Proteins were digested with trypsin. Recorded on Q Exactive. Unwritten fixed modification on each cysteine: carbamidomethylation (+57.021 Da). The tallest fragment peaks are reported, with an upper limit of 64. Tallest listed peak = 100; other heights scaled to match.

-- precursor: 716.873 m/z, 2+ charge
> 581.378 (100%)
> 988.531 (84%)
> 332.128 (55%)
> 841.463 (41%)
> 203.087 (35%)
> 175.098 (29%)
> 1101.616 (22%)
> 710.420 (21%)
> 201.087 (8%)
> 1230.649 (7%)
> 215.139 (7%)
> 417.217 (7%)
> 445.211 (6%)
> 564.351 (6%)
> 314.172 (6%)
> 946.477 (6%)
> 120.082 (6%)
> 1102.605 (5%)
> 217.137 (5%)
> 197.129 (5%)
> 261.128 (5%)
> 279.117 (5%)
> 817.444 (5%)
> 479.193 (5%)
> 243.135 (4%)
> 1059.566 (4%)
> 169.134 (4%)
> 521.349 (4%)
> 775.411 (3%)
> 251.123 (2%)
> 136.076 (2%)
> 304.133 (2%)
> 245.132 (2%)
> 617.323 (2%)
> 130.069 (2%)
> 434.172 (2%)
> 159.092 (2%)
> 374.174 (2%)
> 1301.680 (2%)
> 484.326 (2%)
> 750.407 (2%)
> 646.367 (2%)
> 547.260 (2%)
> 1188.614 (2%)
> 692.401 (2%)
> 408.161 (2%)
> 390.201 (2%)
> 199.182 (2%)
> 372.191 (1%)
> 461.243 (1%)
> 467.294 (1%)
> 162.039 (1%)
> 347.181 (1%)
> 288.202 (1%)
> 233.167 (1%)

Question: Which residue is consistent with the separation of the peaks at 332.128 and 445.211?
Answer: The match is leucine or isoleucine (L/I): gap 113.083, residue mass 113.084.

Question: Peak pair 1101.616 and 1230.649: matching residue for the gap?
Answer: Observed difference: 129.033. Matching residue: glutamate (E). Residue mass: 129.043.

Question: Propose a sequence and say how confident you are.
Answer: MAEIFMEPPVLR [firm]

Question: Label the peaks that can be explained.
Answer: {"581.378": "y5", "988.531": "y8", "332.128": "b3", "841.463": "y7", "203.087": "b2", "1101.616": "y9", "710.420": "y6", "201.087": "int AE", "1230.649": "y10", "215.139": "int EI-CO", "417.217": "a4", "445.211": "b4", "564.351": "y5-NH3", "314.172": "int AEI", "120.082": "F immonium", "197.129": "int PV", "279.117": "int FM", "243.135": "int EI", "169.134": "int PV-CO", "251.123": "int FM-CO", "304.133": "a3", "484.326": "y4", "408.161": "int FME", "390.201": "int EIF", "372.191": "int EIF-H2O", "461.243": "int AEIF", "467.294": "y4-NH3", "288.202": "y2"}

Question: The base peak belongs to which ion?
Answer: The ion y5 accounts for m/z 581.378: the last 5 residues (PPVLR), charge 1+.

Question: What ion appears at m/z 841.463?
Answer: It is y7 at m/z 841.463: the last 7 residues (MEPPVLR), charge 1+.

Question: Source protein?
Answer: DNA gyrase subunit B (gyrB, Q57FP6), residues 703 to 714.